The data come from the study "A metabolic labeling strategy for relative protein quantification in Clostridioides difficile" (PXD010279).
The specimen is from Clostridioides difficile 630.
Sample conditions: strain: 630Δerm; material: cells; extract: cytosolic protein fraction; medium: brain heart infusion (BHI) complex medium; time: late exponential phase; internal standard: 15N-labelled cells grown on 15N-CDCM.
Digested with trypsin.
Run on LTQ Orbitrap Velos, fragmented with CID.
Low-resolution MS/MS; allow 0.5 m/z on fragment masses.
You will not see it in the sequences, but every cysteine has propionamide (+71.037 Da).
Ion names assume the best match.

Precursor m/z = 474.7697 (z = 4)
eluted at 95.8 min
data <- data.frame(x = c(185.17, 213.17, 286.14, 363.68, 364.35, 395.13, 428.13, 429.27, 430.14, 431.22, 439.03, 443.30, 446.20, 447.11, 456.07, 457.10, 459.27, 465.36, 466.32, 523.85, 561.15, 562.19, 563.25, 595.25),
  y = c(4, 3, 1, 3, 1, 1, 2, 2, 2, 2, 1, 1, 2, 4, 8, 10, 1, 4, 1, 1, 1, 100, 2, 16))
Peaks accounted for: 562.19 y15³⁺, 595.25 y16³⁺, 213.17 b2, 457.10 b4, 456.07 b12-H2O³⁺, 185.17 a2
Sequences that fit: {"LVDELREVSEGRPIGVK": "99%"}
Calculated mass: 1895.0476 Da
Intensity explained: 81%
Bonds covered: 3 of 16
From protein: Oxidative stress glutamate synthase (CD630_08280, Q18A21)
Taxon: Clostridioides difficile